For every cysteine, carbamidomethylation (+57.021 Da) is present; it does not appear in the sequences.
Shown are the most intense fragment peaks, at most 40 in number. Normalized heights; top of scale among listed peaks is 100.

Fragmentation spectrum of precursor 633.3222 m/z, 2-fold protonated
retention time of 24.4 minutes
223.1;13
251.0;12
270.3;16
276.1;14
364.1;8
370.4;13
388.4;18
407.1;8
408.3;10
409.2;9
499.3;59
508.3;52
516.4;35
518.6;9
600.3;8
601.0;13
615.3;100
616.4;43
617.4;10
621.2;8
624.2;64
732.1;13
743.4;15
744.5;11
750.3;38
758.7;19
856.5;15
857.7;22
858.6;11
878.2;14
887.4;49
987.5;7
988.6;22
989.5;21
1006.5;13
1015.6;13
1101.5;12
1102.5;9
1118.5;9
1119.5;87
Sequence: SYQEEIQQIK (99%)
Theoretical neutral mass: 1264.6299 Da; Source protein: Metal-dependent hydrolase (CLNEO_01020, A0A136WHG2); Location: 147-156; Order taken from the database: S1-Y2, E5-I6
Fragment ions:
b9: 1119.5
p-H2O²⁺: 624.2
y4-NH3 or y8-H2O²⁺: 499.3
b4: 508.3
y7: 887.4
b6: 750.3
y4: 516.4
b8-H2O: 988.6
y6: 758.7
y3: 388.4
b7: 878.2
a2: 223.1
y8: 1015.6
y3-H2O: 370.4
b8: 1006.5
b9-H2O: 1101.5
b2: 251.0
b9-H2O isotope: 1102.5

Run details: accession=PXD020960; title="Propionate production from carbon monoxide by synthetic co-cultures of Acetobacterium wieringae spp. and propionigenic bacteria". Species in the dataset: Acetobacterium wieringae and Anaerotignum neopropionicum DSM 3847. Experimental condition: strain: Acetobacterium wieringae strain JM + Anaerotignum neopropionicum DSM 3847; material: cell pellet; treatment: carbon monoxide with 20 mM acetate; medium: basal medium with 1 mM formate, 0.1 g/L yeast extract, 20 mM acetate, CO/N2/CO2 (50:30:20) headspace; time: day 15; extract: SDS lysate, in-gel trypsin digest; fraction: gel slice 3. Proteolytic enzyme: trypsin. The mass spectrometer used was LTQ Orbitrap, with CID as the fragmentation method. Low-resolution MS/MS; allow 0.5 m/z on fragment masses.